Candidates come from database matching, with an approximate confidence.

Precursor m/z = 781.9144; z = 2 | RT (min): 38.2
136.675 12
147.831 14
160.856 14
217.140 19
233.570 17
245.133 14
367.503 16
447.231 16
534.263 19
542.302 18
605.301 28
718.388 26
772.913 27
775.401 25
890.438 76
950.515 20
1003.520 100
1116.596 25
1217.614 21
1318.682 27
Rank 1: IMTTLLN[Deamidated]GLATSNGR
Reliability: confident, 99%
Bond coverage: 8 of 14
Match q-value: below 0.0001
Source protein: Beta-ketoadipyl-CoA thiolase (pcaF2, A0A0D8FSY7)
Protein's organism: Ferrimicrobium acidiphilum
Observed mass: 1561.814 Da
Peak identities:
- 1003.52: y10
- 890.44: y9
- 605.30: y6
- 772.91: precursor-H2O 2+
- 1318.68: y13
- 718.39: y7
- 775.40: y8
- 1116.60: y11
- 534.26: y5
- 217.14: a2
- 542.30: b5-H2O
- 447.23: b4
- 245.13: b2

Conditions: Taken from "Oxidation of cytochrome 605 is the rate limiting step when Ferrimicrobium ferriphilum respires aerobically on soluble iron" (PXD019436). Sample from Ferrimicrobium acidiphilum DSM 19497. Recorded for this sample: strain: DSM 19497; material: cells. Protein digestion was performed with trypsin. MS instrument: Orbitrap Fusion | fragmentation: HCD.